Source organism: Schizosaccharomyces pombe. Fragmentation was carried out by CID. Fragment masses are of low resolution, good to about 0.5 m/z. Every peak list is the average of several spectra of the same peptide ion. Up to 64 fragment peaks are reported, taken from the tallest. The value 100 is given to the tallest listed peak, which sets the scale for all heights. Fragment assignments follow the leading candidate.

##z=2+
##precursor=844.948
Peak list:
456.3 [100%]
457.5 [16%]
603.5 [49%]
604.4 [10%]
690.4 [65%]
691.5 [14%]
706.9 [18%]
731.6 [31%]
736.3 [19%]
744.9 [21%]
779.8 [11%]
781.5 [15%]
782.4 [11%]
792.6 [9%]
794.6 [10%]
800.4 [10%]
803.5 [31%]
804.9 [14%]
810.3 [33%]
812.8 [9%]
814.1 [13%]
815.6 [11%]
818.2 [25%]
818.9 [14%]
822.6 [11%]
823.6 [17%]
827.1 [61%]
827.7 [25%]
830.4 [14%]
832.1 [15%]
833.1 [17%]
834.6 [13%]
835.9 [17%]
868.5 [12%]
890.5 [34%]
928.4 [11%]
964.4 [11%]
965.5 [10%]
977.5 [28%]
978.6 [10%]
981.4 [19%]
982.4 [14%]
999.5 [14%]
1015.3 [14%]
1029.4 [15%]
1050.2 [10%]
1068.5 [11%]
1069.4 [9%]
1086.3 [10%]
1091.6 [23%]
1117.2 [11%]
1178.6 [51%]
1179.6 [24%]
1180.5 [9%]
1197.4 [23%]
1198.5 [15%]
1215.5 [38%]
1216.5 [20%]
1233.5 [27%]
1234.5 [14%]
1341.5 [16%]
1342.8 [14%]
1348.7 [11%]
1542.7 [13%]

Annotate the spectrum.
456.3: y4+, 603.5: y5+, 604.4: y5+ M+1, 690.4: y6+, 691.5: y6+ M+1, 744.9: y13++, 803.5: y7+, 835.9: p-H2O++, 890.5: y8+, 977.5: y9+, 978.6: y9+ M+1, 981.4: b9-H2O+, 999.5: b9+, 1068.5: b10-H2O+, 1091.6: y10+, 1178.6: y11+, 1179.6: y11+ M+1, 1215.5: b11-H2O+, 1233.5: b11+, 1234.5: b11+ M+1, 1542.7: b14+

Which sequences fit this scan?
ISFYSNSSLSFPVLK
Conf.: confident, 99%

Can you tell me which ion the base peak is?
m/z: 456.3 | Ion: y4+ | Description: the last 4 residues (PVLK), charge 1+

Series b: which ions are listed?
b9, b11 and b14.